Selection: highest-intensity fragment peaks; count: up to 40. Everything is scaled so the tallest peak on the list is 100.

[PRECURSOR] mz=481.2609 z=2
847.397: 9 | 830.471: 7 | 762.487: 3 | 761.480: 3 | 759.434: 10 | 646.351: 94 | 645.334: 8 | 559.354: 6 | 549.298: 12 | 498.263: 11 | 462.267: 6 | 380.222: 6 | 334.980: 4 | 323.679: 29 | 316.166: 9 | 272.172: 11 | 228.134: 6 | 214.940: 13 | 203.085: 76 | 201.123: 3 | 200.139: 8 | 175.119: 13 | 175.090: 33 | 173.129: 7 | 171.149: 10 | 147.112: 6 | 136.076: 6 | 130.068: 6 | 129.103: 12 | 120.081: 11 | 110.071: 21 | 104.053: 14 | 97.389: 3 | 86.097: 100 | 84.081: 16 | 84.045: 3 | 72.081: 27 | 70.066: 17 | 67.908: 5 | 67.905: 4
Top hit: MALPSTSVR
Confidence: 99%
Elemental formula: C40H72N12O13S; Error: +1.0 ppm; Share of listed intensity explained: 70%; Bonds covered: 6 of 8; Source protein: U3 small nucleolar RNA-associated protein 21 (UTP21, Q06078); Taxon: Saccharomyces cerevisiae; Observed mass: 960.507 Da; Order not shown by the fragments: T6-V8
Assigned peaks:
mz,ion
70.066,immonium P
72.081,immonium V
86.097,immonium L/I
104.053,immonium M
175.090,a2
175.119,y1
203.085,b2
316.166,b3
323.679,y6(2+)
380.222,y7(2+)
462.267,y4
549.298,y5
646.351,y6
759.434,y7
830.471,y8

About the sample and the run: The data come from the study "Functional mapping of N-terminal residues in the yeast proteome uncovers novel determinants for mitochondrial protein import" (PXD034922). Species: Saccharomyces cerevisiae. Recorded for this sample: strain: BY4741; material: cells; genotype: ARD1-protein A tagged; treatment: bait Ard1p (NatA); extract: IgG affinity purification of translating ribosomes (sel-TRAP). Proteolytic enzyme: trypsin. The measurements used Q Exactive as the mass spectrometer and HCD for fragmentation.